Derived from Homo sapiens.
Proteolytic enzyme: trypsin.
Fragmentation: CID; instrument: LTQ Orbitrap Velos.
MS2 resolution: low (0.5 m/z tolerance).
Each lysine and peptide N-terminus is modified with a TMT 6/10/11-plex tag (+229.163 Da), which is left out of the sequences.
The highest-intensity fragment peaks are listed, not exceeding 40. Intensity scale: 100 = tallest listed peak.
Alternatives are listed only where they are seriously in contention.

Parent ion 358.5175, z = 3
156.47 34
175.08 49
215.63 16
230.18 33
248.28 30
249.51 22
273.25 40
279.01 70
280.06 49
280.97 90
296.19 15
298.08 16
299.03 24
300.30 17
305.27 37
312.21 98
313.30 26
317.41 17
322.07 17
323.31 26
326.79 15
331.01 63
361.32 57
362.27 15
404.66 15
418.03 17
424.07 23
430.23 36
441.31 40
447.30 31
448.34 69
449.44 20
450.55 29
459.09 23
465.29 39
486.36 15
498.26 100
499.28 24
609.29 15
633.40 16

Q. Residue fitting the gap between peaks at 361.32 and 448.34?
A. The gap equals 87.02 and corresponds to serine (S), which has a residue mass of 87.03.

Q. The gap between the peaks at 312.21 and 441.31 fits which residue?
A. Taking the difference yields 129.10, in agreement with glutamate (E), residue mass 129.04.

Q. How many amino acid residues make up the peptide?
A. The peptide has 7 residues.

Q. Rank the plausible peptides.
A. MSQGEHR [secure]

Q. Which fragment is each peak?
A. 175.08 is y1, 312.21 is y2, 441.31 is y3, 498.26 is y4, 361.32 is b1, 448.34 is b2, 633.40 is b4, 317.41 is b4^2, 450.55 is b6^2, 609.29 is y5-NH3, 362.27 is b1+i, 449.44 is b2+i, 499.28 is y4+i

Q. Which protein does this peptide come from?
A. Protein ELYS (AHCTF1, Q8WYP5), residues 851 to 857.

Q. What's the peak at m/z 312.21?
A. m/z 312.21 is y2: the last 2 residues (HR), charge 1+.

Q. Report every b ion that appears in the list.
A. b1, b2, b4 and b6.

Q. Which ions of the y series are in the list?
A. y1, y2, y3 and y4.